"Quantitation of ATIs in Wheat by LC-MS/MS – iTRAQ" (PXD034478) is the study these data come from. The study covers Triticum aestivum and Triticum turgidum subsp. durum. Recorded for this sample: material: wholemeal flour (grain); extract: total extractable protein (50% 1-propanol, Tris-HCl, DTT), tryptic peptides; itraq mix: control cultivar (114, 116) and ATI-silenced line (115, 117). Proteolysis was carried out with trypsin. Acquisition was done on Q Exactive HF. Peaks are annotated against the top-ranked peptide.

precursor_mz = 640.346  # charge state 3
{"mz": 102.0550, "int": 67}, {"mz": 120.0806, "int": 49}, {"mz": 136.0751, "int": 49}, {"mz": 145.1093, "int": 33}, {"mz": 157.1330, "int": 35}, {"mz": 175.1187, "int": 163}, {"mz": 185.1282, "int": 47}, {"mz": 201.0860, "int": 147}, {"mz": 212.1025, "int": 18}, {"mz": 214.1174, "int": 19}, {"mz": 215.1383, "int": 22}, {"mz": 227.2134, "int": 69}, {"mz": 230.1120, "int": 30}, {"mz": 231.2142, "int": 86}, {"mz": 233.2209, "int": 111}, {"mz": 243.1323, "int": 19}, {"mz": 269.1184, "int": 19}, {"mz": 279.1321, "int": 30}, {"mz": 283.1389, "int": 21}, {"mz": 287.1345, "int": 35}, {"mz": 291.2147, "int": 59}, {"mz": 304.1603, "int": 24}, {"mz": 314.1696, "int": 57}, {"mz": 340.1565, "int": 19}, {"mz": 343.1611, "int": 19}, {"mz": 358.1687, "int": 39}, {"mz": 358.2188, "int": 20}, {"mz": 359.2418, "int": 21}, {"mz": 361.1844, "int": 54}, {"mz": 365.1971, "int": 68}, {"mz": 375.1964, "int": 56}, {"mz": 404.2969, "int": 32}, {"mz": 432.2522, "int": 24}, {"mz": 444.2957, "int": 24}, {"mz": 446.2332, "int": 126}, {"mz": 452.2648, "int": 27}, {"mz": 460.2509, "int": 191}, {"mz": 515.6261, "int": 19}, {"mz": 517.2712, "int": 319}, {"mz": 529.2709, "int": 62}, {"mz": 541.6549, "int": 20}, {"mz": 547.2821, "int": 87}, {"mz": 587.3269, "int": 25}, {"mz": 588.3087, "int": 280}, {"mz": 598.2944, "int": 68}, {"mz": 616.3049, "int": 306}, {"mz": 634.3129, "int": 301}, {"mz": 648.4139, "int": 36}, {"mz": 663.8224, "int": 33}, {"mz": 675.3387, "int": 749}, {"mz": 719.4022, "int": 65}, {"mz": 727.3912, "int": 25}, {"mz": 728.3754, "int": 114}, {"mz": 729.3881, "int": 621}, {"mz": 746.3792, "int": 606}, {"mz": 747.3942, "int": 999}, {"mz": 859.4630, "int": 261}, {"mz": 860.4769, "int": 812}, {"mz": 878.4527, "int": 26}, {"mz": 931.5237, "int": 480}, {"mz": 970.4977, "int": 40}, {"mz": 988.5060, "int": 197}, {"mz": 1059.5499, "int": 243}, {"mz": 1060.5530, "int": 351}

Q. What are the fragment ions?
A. y1 = 175.1187 | y2 = 304.1603 | y3 = 375.1964 | y4 = 446.2332 | y5 = 517.2712 | y6 = 588.3087 | y7 = 675.3387 | y8 = 746.3792 | y9 = 859.4630 | y10 = 988.5060 | y11 = 1059.5499 | b2 = 361.1844 | b3 = 460.2509 | b4 = 547.2821 | b5 = 634.3129 | b6 = 747.3942 | b7 = 860.4769 | b8 = 931.5237 | b9 = 1060.5530 | y2-NH3 = 287.1345 | y3-NH3 = 358.1687 | y8-H2O = 728.3754 | y10-H2O = 970.4977 | b4-H2O = 529.2709 | b5-H2O = 616.3049 | b6-H2O = 729.3881 | a3 = 432.2522 | a6 = 719.4022 | int. IA-CO = 157.1330 | int. IA = 185.1282 | int. AE = 201.0860 | int. ASA-H2O = 212.1025 | int. AAA = 214.1174 | int. EL-CO = 215.1383 | int. ASA = 230.1120 | int. EL = 243.1323 | int. IAE = 314.1696 | int. AAAE = 343.1611 | imm E = 102.0550 | whole tag = 145.1093

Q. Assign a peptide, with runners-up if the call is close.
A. {"[iTRAQ4plex]-SEVSSLIAELASAAAAER": "99%"}

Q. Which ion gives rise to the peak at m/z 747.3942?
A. At m/z 747.3942 the ion is b6, which denotes the first 6 residues (SEVSSL), charge 1+.

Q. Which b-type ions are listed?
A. b2, b3, b4, b5, b6, b7, b8 and b9.